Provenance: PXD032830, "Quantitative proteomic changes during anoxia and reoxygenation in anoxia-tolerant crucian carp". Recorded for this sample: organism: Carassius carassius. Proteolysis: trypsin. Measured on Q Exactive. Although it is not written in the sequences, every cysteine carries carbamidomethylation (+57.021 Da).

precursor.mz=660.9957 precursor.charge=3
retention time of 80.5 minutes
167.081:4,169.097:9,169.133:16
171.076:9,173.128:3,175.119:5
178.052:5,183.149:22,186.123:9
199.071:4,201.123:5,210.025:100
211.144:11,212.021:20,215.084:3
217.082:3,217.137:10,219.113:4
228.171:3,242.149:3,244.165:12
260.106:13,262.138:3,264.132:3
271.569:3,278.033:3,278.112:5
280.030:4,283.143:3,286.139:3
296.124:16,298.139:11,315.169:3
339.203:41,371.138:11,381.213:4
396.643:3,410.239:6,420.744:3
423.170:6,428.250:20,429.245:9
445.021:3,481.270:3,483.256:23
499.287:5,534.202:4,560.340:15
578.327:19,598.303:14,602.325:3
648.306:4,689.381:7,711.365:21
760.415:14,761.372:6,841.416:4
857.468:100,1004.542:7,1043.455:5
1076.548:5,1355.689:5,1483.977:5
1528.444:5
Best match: EAPLQM(ox)QYFPAEGKLDK [0.90]
PTMs: oxidation on M6; Calculated mass: 1979.9663 Da; Bond coverage: 7 of 16; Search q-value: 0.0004; Precursor neutral mass: 1979.965 Da
Interpreted peaks:
262.138  y2
298.139  b3
339.203  int(PLQ)
410.239  int(APLQ)
428.250  int(EGKL)
429.245  y8²⁺
483.256  int(PAEGK)
560.340  y5
689.381  y6
760.415  y7
857.468  y8
1004.542  y9